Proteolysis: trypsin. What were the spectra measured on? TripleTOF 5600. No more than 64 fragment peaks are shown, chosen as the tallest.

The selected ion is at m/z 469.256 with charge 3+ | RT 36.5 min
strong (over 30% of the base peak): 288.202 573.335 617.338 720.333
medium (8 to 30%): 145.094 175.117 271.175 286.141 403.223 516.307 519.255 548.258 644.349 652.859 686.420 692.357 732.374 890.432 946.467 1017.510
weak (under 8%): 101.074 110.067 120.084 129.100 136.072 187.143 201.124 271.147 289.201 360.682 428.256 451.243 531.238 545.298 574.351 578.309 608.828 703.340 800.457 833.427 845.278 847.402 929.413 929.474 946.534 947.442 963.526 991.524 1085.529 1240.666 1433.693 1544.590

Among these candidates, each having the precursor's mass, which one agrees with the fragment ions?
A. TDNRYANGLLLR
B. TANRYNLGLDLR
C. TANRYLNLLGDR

Answer: B, TANRYNLGLDLR. Matches (b and y ions) = 3 for A, 13 for B and 7 for C.

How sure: 99%
Annotated peaks:
m/z 175.117: y1
m/z 271.175: y2-NH3
m/z 286.141: int GLD
m/z 288.202: y2
m/z 403.223: y3
m/z 516.307: y4
m/z 548.258: int NRYN
m/z 573.335: y5
m/z 608.828: y10-NH3²⁺
m/z 617.338: y10²⁺
m/z 644.349: y11-NH3²⁺
m/z 652.859: y11²⁺
m/z 686.420: y6
m/z 720.333: b6
m/z 800.457: y7
m/z 833.427: b7
m/z 890.432: b8
m/z 963.526: y8